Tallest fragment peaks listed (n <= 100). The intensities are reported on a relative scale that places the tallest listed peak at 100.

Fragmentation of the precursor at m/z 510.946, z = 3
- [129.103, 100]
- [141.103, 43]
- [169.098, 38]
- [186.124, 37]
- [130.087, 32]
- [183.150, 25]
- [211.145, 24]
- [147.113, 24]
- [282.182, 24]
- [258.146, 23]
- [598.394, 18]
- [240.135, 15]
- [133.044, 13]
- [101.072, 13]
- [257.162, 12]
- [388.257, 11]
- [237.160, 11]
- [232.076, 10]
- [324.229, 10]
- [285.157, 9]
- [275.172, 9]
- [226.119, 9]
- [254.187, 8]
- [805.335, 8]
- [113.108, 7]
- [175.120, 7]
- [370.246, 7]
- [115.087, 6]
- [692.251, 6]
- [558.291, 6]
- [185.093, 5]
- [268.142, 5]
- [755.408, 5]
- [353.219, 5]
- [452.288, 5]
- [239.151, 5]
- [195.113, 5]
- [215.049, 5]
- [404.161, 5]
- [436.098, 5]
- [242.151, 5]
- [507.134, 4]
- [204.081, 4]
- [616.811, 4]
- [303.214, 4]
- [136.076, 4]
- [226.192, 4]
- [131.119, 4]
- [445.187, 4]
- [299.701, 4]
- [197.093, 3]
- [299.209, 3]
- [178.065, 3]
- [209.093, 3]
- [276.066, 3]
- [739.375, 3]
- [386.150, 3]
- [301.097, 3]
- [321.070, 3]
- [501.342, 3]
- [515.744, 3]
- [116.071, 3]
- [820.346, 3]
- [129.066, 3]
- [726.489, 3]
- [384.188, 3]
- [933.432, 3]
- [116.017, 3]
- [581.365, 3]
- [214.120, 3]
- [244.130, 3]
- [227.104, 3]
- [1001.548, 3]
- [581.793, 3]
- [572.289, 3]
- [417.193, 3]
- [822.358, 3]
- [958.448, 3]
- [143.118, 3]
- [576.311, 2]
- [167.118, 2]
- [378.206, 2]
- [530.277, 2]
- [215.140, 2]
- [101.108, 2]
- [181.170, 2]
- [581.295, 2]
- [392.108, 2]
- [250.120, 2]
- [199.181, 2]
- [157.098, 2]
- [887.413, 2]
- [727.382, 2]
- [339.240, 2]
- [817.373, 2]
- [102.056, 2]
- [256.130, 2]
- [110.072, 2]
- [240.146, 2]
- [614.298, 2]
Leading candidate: [+57.0215]-LKAC[+57.0215]C[+57.0215]DKPLLQK (50%); alternatively LK[+57.0215]AC[+57.0215]C[+57.0215]DKPLLQK (25%)
Fragment assignments (first sequence):
* 147.11 = y1
* 275.17 = y2
* 388.26 = y3
* 501.34 = y4
* 598.39 = y5
* 299.70 = y5++
* 726.49 = y6
* 1001.55 = y8
* 581.30 = y9++
* 616.81 = y10++
* 299.21 = b2
* 370.25 = b3
* 530.28 = b4
* 805.34 = b6
* 933.43 = b7
* 515.74 = b8++
* 572.29 = b9++
* 129.10 = y1-H2O
* 130.09 = y1-NH3
* 257.16 = y2-H2O
* 258.15 = y2-NH3
* 581.37 = y5-NH3
* 282.18 = b2-NH3
* 141.10 = b2-H2O++
* 353.22 = b3-NH3
* 143.12 = a1
* 324.23 = internal-PLL
* 339.24 = internal-KPL
* 392.11 = internal-AC[+57.0215]C[+57.0215]
* 404.16 = internal-C[+57.0215]DK
* 436.10 = internal-C[+57.0215]C[+57.0215]D
* 452.29 = internal-PLLQ
* 507.13 = internal-AC[+57.0215]C[+57.0215]D
* 101.07 = imm Q
* 101.11 = imm K
* 133.04 = imm C(cam)
* 581.79 = y9++ isotope

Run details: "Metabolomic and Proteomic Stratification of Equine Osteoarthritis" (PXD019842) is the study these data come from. Source species: Equus caballus. Sample conditions: material: synovial fluid; extract: native (no depletion). Proteins were proteolysed with trypsin. Acquisition instrument: Q Exactive.